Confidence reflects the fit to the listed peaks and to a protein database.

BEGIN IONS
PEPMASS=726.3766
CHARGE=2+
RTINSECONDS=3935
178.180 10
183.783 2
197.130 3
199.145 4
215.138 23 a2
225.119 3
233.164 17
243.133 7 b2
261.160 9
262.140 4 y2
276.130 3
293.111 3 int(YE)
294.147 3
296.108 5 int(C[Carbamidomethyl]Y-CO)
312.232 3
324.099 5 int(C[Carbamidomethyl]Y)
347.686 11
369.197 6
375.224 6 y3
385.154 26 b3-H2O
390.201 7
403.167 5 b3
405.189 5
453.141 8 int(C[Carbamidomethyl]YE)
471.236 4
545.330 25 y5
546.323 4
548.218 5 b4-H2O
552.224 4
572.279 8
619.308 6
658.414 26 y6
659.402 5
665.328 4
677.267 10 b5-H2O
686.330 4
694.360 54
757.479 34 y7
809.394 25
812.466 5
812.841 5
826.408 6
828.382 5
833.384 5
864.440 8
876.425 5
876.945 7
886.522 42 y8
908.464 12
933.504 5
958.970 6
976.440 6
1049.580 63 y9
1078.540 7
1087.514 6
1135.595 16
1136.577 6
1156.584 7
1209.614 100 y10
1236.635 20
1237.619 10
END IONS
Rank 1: EIC[Carbamidomethyl]YEVLGLLDK
Match confidence: 0.99
Mass error: +0.6 ppm
Bond coverage: 8 of 11
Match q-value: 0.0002
Order not shown by the fragments: E1-I2, G8-L9, D11-K12

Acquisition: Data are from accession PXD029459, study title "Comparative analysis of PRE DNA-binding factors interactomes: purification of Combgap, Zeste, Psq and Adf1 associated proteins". Sample organism: Drosophila melanogaster. Sample conditions: strain: S2 cells; material: nuclear extract; extract: immunoprecipitation eluate. Protease: trypsin. MS used: Orbitrap Fusion Lumos.